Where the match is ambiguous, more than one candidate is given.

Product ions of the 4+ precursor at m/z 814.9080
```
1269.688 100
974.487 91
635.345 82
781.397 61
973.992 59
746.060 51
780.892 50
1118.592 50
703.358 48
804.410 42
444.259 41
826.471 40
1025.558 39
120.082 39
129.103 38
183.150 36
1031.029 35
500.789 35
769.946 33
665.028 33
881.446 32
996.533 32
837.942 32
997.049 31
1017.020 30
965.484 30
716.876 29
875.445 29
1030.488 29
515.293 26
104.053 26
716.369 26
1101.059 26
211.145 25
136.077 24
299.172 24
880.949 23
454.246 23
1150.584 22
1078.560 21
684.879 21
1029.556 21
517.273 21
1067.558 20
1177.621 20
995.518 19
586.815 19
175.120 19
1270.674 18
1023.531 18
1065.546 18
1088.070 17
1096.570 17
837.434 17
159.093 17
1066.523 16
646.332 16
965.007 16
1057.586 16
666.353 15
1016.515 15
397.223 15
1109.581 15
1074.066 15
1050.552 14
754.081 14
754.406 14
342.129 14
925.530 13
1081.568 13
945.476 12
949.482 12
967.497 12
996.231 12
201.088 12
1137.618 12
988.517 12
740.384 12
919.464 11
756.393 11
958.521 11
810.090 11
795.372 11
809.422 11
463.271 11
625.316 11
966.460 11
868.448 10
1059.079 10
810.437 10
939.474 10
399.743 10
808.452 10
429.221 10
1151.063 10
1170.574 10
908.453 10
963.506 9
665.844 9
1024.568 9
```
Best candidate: LTAEQAAAYFMLGESIETSAGDPTRAGQSKR
Match probability: 90%
Modifications: none; Elemental formula: C138H222N40O49S; Monoisotopic mass: 3255.5830 Da; Error: +6.1 ppm
Peaks accounted for:
ion	m/z
imm. M	104.053
imm. F	120.082
imm. Y	136.077
y1	175.120
y9(2+)	500.789
y11(2+)	586.815
y13(2+)	665.844
y14(2+)	716.369
y14(2+)+i	716.876
b8	756.393
y15(2+)	780.892
y15(2+)+i	781.397
y16(2+)	837.434
y16(2+)+i	837.942
y17(2+)	880.949
y17(2+)+i	881.446
b9	919.464
y18(2+)	945.476
y19-17(2+)	965.484
y19(2+)	973.992
y19(2+)+i	974.487
b10	1066.523

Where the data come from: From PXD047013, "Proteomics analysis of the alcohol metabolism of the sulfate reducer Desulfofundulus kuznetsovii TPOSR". This sample is of Desulfofundulus sp. TPOSR origin. Conditions of this sample: strain: TPOSR (DSM 110707); genome: GCF_011393055.1; material: cells; treatment: lactate (20 mM) as electron donor; time: mid-exponential phase. Proteolytic enzyme: trypsin. Mass spectrometer Orbitrap Exploris 480, fragmentation HCD.